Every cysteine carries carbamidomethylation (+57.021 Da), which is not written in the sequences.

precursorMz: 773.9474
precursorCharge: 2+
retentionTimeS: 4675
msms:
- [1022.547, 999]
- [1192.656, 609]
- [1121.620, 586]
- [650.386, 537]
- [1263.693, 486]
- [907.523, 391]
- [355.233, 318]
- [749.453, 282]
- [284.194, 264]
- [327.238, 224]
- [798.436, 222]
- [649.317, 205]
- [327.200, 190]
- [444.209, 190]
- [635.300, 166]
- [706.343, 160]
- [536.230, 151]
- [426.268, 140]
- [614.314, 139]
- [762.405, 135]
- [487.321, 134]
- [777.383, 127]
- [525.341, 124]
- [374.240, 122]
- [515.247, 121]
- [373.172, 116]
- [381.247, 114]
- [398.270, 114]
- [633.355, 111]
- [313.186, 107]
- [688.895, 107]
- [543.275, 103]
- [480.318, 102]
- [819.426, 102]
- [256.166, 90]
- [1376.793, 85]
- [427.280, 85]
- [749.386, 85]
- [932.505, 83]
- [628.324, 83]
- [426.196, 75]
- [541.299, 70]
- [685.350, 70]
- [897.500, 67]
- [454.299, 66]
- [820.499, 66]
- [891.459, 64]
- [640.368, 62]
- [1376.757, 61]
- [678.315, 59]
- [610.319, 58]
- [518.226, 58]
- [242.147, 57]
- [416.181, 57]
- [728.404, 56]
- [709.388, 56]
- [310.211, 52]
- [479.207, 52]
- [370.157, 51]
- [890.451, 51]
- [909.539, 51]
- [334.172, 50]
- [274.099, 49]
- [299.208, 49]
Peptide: VALAAVDSAVYILNK, secure, 99%
Mods: none
Calculated mass: 1545.8766 Da
Precursor error: +2.3 ppm
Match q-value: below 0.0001
Annotated peaks:
- y9, 1022.547
- y11, 1192.656
- y10, 1121.620
- y5, 650.386
- y12, 1263.693
- y8, 907.523
- b4, 355.233
- y6, 749.453
- b3, 284.194
- a4, 327.238
- b9, 798.436
- internal ALAA, 327.200
- b5, 426.268
- y4, 487.321
- b6, 525.341
- y3, 374.240
- internal AVDS, 373.172
- y5-17, 633.355
- y13(2+), 688.895
- internal ALA, 256.166
- y13, 1376.793
- b10, 897.500
- y7, 820.499
- b7, 640.368
- internal AAV, 242.147
- b8-18, 709.388

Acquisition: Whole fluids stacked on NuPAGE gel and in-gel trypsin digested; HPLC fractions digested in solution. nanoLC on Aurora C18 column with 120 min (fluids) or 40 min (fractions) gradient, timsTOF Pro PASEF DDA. For digestion, trypsin was used. Tandem mass spectra were obtained on timsTOF Pro.